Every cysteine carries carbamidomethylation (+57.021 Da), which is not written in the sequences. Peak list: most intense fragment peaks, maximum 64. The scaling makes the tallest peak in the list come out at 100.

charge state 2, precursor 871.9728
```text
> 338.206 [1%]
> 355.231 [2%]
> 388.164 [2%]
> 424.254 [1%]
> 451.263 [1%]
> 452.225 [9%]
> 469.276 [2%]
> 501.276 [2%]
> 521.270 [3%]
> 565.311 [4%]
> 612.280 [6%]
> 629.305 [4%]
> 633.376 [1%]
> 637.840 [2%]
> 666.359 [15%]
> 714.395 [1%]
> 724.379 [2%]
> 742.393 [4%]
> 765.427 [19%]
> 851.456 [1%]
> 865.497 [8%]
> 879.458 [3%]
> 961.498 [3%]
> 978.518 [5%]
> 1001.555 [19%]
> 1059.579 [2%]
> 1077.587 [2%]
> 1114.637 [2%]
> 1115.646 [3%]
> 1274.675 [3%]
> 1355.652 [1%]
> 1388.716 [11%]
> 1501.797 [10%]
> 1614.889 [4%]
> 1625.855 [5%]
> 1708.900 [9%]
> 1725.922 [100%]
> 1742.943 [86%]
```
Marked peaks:
y3 +YNR	452.23
y4 +L	565.31
y5 +T	666.36
y6 +V	765.43
y8 +HV	1001.56
y8++	501.28
y9 +L	1114.64
y10 +C	1274.68
y10++	637.84
y11 +N	1388.72
y12 +L	1501.80
y13 +L	1614.89
b3 +QLL	355.23
b4 +N	469.28
b5 +C	629.31
b6 +L	742.39
b7 +H	879.46
b8 +V	978.52
b9 +V	1077.59
b3-NH3	338.21
b4-H2O	451.26
b5-NH3	612.28
b6-H2O	724.38
b8-NH3	961.50
b9-H2O	1059.58
a6	714.40
a7	851.46
parent	1742.94
internal LNC	388.16
Putative IDs:
1) QLLNCLHVVTLYNR, probability 99%
Mods: only the fixed ones | Calculated mass: 1741.9298 Da | Precursor mass error: +0.7 ppm | Cleavages seen: 11 of 13 | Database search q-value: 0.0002 | Neutral mass: 1741.931 Da

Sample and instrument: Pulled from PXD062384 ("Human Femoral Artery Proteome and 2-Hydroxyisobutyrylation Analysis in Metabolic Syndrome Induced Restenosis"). The sample originates from Homo sapiens. The study examines how metabolic syndrome relates to restenosis after stenting in peripheral arterial disease, profiling the proteome and lysine 2-hydroxyisobutyrylation (Khib) in human femoral artery tissue. Whole-proteome and Khib-modified peptide analyses were performed on restenotic vessels from patients with and without metabolic syndrome. Digestion protease: trypsin. Which instrument? timsTOF Pro. The software merged each recognised isotope cluster into one peak at charge 1.